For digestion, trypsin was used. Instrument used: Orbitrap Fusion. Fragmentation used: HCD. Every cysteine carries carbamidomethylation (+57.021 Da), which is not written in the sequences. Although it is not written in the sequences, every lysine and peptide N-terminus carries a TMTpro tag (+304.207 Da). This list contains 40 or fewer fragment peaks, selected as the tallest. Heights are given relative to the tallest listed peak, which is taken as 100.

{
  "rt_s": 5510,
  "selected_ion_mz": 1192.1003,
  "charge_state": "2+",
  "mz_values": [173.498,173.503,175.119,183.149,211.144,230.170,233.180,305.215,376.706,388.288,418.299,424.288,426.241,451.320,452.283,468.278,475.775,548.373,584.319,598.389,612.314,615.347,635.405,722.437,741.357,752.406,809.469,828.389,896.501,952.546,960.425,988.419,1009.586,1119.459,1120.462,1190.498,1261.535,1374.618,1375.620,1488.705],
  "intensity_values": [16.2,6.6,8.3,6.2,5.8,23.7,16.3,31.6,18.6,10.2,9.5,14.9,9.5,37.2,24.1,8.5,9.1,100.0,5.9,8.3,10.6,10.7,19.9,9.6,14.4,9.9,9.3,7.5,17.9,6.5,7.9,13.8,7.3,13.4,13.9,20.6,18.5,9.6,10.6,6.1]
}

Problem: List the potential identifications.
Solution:
* FCESCMAALLSSSSPK	high, 99%

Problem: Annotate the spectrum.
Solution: 451.320 y_1, 548.373 y_2, 635.405 y_3, 722.437 y_4, 809.469 y_5, 896.501 y_6, 1009.586 y_7, 452.283 b_1, 612.314 b_2, 741.357 b_3, 828.389 b_4, 988.419 b_5, 1119.459 b_6, 1190.498 b_7, 1261.535 b_8, 1374.618 b_9, 424.288 a_1, 584.319 a_2, 960.425 a_5, 305.215 cleaved tag, 1120.462 b_6 13C, 1375.620 b_9 13C